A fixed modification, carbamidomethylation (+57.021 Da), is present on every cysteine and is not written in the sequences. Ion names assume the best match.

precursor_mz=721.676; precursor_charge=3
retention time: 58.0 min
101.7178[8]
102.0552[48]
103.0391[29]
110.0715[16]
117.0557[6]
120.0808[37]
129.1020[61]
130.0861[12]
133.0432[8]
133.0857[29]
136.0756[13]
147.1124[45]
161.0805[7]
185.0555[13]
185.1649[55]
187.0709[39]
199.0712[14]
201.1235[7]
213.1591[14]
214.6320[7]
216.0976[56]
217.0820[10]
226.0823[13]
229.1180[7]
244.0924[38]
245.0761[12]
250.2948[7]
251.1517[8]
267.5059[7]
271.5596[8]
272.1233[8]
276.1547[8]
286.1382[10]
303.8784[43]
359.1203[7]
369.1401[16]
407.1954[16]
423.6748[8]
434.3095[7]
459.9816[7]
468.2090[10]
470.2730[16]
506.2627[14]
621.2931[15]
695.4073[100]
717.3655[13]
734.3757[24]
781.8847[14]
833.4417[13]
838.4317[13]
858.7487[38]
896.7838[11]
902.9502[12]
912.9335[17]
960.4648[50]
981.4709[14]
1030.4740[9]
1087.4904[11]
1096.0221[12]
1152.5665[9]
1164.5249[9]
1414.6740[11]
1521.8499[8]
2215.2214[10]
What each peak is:
y1: 147.1124
y2: 276.1547
y3: 407.1954
y4: 506.2627
y5: 621.2931
y6: 734.3757
y7: 833.4417
y12(2+): 717.3655
y13(2+): 781.8847
y14(2+): 838.4317
y15(2+): 902.9502
y16(2+): 960.4648
b2: 244.0924
b3: 359.1203
y1-H2O: 129.1020
y1-NH3: 130.0861
b2-H2O: 226.0823
a2: 216.0976
imm. E: 102.0552
Candidate: NEDELELRESDVIDVMEK
Confidence in the match: 0.99
Also possible: none found
PTMs: none
Formula: C89H147N23O37S
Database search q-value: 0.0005
From protein: Sorbin and SH3 domain-containing protein 2 (SORBS2, O94875)
Location: 1056-1073
Taxon: Homo sapiens
Observed mass: 2162.006 Da

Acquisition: This sample is of Homo sapiens origin. Experimental condition: material: right atrium biopsy; clinical group: mitral valve regurgitation; fraction: 10. The protein sample was treated with trypsin for digestion. Acquisition: HCD on Q Exactive.